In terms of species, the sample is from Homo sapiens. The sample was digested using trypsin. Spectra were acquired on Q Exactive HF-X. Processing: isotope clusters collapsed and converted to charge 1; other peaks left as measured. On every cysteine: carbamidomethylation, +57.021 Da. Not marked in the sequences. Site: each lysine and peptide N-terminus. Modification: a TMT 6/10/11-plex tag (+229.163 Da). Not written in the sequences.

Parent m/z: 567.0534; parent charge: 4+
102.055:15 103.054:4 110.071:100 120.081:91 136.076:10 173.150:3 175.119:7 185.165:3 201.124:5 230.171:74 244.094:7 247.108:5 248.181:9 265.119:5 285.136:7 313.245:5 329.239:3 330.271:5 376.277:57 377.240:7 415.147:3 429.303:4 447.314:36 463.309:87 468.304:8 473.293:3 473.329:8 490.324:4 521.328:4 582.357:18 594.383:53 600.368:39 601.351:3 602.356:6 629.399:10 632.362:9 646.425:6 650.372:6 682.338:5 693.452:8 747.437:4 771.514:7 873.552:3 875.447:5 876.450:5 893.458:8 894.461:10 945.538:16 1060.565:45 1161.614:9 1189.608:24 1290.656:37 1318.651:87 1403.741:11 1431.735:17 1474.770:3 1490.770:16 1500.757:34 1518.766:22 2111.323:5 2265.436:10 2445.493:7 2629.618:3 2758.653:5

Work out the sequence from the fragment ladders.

The 4+ precursor at m/z 567.0534 corresponds to a neutral mass of 2264.184 Da.

Series: y; read from: C-terminus; start: water plus a proton (19.018):
y1 376.277: +357.259 = K(+229.16)
y2 463.309: +87.032 = S
y3 600.368: +137.059 = H
y4 747.437: +147.069 = F
Subtract the last y ion from the whole peptide (MH+): 1517.75 = a gap that this step does not resolve

b series from the N-terminal end, starting value H+ (1.007):
b1 377.240: +376.233 = F with the terminal +229.16
b2 490.324: +113.084 = L/I
b3 646.425: +156.101 = R
b? 945.538: +299.113 = a gap that this step does not resolve
b? 1060.565: +115.027 = D
b? 1189.608: +129.043 = E
b? 1318.651: +129.043 = E
b? 1431.735: +113.084 = L/I
b? 1518.766: +87.031 = S

Result: FLR[299.113 Da]DEELSFHSK, incomplete where a mass is shown. I and L are not distinguished.

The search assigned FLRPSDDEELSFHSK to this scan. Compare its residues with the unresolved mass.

299.113 Da is PSD, whose residues add up to 299.112.
The whole peptide comes to 2264.184 Da, against 2264.184 measured.

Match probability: 0.99
Ions assigned: imm E (102.055) | imm H (110.071) | imm F (120.081) | LS internal (201.124) | intact tag (230.171) | FH internal (285.136) | y1 (376.277) | b1 (377.240) | PSDD internal (415.147) | y2 (463.309) | b2 (490.324) | y3-H2O (582.357) | y3 (600.368) | b3-NH3 (629.399) | b3 (646.425) | y4 (747.437) | b6 (945.538) | b7 (1060.565) | a8 (1161.614) | b8 (1189.608) | a9 (1290.656) | b9 (1318.651) | a10 (1403.741) | b10 (1431.735) | a11 (1490.770) | b11-H2O (1500.757) | b11 (1518.766)